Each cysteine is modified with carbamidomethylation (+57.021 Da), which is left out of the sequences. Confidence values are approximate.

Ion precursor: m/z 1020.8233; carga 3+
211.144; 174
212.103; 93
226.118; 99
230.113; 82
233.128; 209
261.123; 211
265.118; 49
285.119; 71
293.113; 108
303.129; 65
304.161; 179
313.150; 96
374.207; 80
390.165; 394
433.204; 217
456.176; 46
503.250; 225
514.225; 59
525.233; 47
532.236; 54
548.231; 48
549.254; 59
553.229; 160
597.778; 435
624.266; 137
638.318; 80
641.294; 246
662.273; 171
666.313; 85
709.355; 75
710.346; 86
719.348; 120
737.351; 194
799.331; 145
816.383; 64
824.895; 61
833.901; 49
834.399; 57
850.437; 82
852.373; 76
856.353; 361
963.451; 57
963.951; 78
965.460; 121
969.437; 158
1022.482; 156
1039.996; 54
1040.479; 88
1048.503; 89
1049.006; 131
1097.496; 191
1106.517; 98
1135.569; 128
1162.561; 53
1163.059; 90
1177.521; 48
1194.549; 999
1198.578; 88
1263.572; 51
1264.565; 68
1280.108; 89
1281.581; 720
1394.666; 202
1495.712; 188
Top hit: LPYEYALDGISNTQTISPGALGHNDEER - very strong, 98%
Formula: C132H202N36O48 | Error: +0.3 ppm | Explained intensity: 90% | Bonds covered: 22 of 27 | Precursor neutral mass: 3059.448 Da | Residues whose order the peaks leave open: L1-P2, S11-Q14, E27-R28
Identified fragments: 211.144 = b2+, 212.103 = TQ-H2O internal, 226.118 = PGA internal, 230.113 = TQ internal, 233.128 = PY-CO internal, 261.123 = PY internal, 265.118 = YE-CO internal, 285.119 = SNT-H2O internal, 293.113 = YE internal, 303.129 = SNT internal, 304.161 = y2+, 313.150 = SPGA internal, 374.207 = b3+, 390.165 = PYE internal, 433.204 = y3+, 456.176 = YEY internal, 503.250 = b4+, 548.231 = y4+, 549.254 = y10++, 553.229 = PYEY internal, 597.778 = y11++, 624.266 = PYEYA internal, 638.318 = a5+, 641.294 = y12++, 662.273 = y5+, 666.313 = b5+, 709.355 = a6+, 737.351 = b6+, 799.331 = y6+, 850.437 = b7+, 856.353 = y7+, 963.451 = y18++, 963.951 = y18++ 13C, 965.460 = b8+, 969.437 = y8+, 1022.482 = b9+, 1039.996 = y20-NH3++, 1040.479 = y9+, 1048.503 = y20++, 1049.006 = y20++ 13C, 1097.496 = y10+, 1135.569 = b10+, 1162.561 = y22++, 1163.059 = y22++ 13C, 1177.521 = y11-NH3+, 1194.549 = y11+, 1263.572 = y12-H2O+, 1264.565 = y12-NH3+, 1281.581 = y12+, 1394.666 = y13+, 1495.712 = y14+

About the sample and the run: The peptides result from digestion with trypsin. Setup: Q Exactive, HCD.